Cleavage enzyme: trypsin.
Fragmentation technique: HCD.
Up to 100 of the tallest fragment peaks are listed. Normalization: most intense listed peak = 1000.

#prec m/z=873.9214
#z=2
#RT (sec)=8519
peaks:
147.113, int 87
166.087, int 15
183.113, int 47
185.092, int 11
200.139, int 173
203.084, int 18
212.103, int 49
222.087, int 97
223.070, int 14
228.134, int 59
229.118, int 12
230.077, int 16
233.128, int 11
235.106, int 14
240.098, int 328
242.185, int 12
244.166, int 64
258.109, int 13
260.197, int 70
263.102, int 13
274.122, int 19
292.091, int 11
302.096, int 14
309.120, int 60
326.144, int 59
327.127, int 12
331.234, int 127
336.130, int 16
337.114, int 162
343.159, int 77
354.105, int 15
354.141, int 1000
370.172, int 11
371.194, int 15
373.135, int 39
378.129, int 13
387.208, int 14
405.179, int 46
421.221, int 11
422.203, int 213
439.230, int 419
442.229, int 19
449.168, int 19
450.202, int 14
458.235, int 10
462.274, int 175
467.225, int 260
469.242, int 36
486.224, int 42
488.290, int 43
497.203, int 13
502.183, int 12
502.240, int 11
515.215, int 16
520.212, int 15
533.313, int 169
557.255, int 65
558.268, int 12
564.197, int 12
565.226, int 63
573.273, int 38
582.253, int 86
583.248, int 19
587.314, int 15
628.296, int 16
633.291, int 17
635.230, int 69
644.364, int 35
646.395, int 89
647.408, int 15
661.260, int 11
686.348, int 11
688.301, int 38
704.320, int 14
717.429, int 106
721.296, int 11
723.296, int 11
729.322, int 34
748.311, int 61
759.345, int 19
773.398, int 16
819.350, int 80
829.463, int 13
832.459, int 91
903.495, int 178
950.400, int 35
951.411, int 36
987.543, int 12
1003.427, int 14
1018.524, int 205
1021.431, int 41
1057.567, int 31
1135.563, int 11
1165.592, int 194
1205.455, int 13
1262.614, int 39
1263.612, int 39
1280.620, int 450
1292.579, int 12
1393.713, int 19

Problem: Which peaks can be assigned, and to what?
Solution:
* 147.11 = y1
* 260.20 = y2
* 331.23 = y3
* 462.27 = y4
* 533.31 = y5
* 646.40 = y6
* 717.43 = y7
* 832.46 = y8
* 903.50 = y9
* 1018.52 = y10
* 1165.59 = y11
* 1280.62 = y12
* 1393.71 = y13
* 240.10 = b2
* 354.14 = b3
* 467.23 = b4
* 582.25 = b5
* 729.32 = b6
* 242.19 = y2-H2O
* 1262.61 = y12-H2O
* 222.09 = b2-H2O
* 223.07 = b2-NH3
* 336.13 = b3-H2O
* 337.11 = b3-NH3
* 450.20 = b4-NH3
* 565.23 = b5-NH3
* 212.10 = a2
* 326.14 = a3
* 439.23 = a4
* 200.14 = NI-CO internal
* 203.08 = AM internal
* 228.13 = NI internal
* 229.12 = ID internal
* 235.11 = DF-CO internal
* 258.11 = ADA internal
* 263.10 = DF internal
* 274.12 = AMA internal
* 302.10 = DAD internal
* 343.16 = NID internal
* 371.19 = ADAL internal
* 373.14 = DADA internal
* 378.13 = DFD internal
* 387.21 = ALAM internal
* 449.17 = DFDA internal
* 1263.61 = y12-H2O 13C

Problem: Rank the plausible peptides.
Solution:
1. [-17.0265]-QQNIDFDADALAMALK (0.99)

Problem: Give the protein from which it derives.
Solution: Peptidyl-prolyl cis-trans isomerase (B9G79_06445, A0A1Z3N6W7, Bdellovibrio bacteriovorus), residues 47 to 62.

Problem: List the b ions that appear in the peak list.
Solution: b2, b3, b4, b5 and b6.

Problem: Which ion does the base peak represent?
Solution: The ion b3 accounts for m/z 354.141: the first 3 residues (QQN), charge 1+.